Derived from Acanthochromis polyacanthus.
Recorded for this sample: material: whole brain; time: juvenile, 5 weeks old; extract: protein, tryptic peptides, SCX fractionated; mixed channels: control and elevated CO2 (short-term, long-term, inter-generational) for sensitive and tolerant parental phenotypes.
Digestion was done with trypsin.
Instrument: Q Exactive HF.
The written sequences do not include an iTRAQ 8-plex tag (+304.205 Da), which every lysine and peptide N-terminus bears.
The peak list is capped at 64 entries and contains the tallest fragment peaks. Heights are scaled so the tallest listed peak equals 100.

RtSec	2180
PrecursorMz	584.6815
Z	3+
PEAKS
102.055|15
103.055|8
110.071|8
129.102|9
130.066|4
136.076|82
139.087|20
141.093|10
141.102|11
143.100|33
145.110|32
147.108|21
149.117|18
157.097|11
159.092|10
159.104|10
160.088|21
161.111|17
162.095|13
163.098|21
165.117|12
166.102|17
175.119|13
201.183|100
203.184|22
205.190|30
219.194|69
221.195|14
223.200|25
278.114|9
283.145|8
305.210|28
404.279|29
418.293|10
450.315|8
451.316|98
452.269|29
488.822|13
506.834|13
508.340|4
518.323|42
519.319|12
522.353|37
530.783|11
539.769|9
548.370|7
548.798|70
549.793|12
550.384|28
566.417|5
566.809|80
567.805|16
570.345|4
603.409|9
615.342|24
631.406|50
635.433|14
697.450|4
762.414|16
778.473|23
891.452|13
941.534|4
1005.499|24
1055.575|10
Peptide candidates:
1. VNLFYNFVK (confidence 0.99)
Formula: C71[13C]14H130N18[15N]2O19; Monoisotopic mass: 1751.0232 Da; Error: -0.3 ppm; Explained intensity: 28%; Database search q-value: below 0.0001; Source protein: Eukaryotic translation initiation factor 5 (A0A3Q1EIR4); Location: 236-244; Taxon: Acanthochromis polyacanthus
Marked peaks:
451.316,y1
136.076,Imm-Y
631.406,b3
518.323,b2
404.279,b1
305.210,cleaved tag
550.384,y2
778.473,b4
1055.575,b6
603.409,a3
697.450,y3
941.534,b5
Probable second peptide in the scan: FYFENLLAK (3+, m/z 585.01): y2 522.353, b2 615.342, y3 635.433, b3 762.414, b4 891.452, b5 1005.499